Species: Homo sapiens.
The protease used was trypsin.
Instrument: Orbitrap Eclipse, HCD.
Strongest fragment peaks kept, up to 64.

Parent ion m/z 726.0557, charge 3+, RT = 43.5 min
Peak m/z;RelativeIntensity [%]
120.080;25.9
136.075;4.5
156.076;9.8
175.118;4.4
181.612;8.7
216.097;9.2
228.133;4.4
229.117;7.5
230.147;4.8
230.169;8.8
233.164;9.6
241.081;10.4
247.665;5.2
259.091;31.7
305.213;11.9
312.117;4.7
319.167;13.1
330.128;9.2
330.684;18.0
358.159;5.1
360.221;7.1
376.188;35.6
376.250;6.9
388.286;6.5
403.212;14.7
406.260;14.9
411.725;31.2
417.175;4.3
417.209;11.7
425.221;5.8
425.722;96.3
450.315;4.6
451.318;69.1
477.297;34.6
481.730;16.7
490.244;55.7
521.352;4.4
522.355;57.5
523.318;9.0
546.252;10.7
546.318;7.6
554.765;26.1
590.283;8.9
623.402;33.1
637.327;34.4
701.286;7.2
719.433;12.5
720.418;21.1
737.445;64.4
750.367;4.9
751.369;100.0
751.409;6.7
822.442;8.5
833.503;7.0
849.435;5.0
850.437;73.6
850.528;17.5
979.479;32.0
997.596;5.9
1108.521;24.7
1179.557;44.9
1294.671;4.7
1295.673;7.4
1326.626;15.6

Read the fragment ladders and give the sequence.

With a charge of 3+, the precursor at m/z 726.0557 amounts to 2175.145 Da as a neutral molecule.

Reading from the C-terminal end, the y series starts at water plus a proton (19.018):
y1 451.318: +432.300 = K(+304.21)
y2 522.355: +71.037 = A
y3 623.402: +101.047 = T
y4 737.445: +114.043 = N
y5 850.528: +113.083 = L/I
y6 997.596: +147.068 = F
From the final y ion to the whole peptide (MH+): 1178.56 = a gap, left open

b series, reading in from the N-terminus, initial value a proton (1.007):
b1 406.260: +405.253 = T with the terminal +304.21
b2 477.297: +71.037 = A
b3 637.327: +160.030 = C(+57.02)
b4 751.369: +114.042 = N
b5 850.437: +99.068 = V
b6 979.479: +129.042 = E
b7 1108.521: +129.042 = E
b8 1179.557: +71.036 = A
b9 1326.626: +147.069 = F

We match the spectrum to [+304.2071]-TAC[+57.0215]NVEEAFINTAK[+304.2071], calculated mass 2175.149 Da. The steps do not tell L from I, so the letters chosen there are not shown by the ladders.

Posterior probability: 0.99
Fragment assignments: 120.08 -> immonium F, 216.10 -> NT internal, 228.13 -> IN internal, 229.12 -> VE internal, 241.08 -> EE-H2O internal, 259.09 -> EE internal, 305.21 -> intact tag, 312.12 -> EEA-H2O internal, 330.13 -> EEA internal, 358.16 -> VEE internal, 360.22 -> y4-H2O²⁺, 406.26 -> b1, 451.32 -> y1, 477.30 -> b2, 522.36 -> y2, 623.40 -> y3, 637.33 -> b3, 719.43 -> y4-H2O, 720.42 -> y4-NH3, 737.45 -> y4, 751.37 -> b4, 822.44 -> a5, 833.50 -> y5-NH3, 850.44 -> b5, 850.53 -> y5, 979.48 -> b6, 997.60 -> y6, 1108.52 -> b7, 1179.56 -> b8, 1326.63 -> b9